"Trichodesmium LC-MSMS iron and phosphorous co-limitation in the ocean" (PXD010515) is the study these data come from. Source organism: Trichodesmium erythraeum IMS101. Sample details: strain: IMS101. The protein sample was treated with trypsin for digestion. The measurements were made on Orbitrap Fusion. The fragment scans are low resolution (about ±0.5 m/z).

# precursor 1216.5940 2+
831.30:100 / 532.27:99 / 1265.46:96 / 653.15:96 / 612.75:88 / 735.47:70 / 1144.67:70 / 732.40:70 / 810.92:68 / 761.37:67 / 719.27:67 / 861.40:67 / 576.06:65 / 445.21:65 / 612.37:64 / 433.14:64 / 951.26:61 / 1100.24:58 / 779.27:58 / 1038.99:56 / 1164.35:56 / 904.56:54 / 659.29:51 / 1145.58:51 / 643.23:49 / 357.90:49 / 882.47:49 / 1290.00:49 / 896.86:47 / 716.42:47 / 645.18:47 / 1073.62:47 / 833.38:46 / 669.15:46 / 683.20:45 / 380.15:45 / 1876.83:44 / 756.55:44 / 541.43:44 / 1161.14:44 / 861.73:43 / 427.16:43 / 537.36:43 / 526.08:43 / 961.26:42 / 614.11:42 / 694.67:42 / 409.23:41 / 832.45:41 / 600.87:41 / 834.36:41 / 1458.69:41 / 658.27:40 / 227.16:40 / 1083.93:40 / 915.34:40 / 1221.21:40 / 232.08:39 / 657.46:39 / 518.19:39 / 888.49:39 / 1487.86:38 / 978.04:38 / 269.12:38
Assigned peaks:
y2+	232.08
y5+	445.21
y6+	532.27
y8+	831.30
y10+	1073.62
y11+	1144.67
y14+	1487.86
b2-H2O+	227.16
b4-NH3+ or y5-H2O+	427.16
y11+ isotope	1145.58
Hits:
- MLQADGESLEDVALELWSAAAGR - 0.90
Formula: C104H166N28O37S; Theoretical neutral mass: 2431.1689 Da; Intensity explained: 18%; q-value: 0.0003; Source protein: D-alanine--D-alanine ligase (Tery_2970, Q110E6); Observed mass: 2431.173 Da; Residues the ladder does not order: M1-L9, E10-V12, L14-E15, L16-W17, G22-R23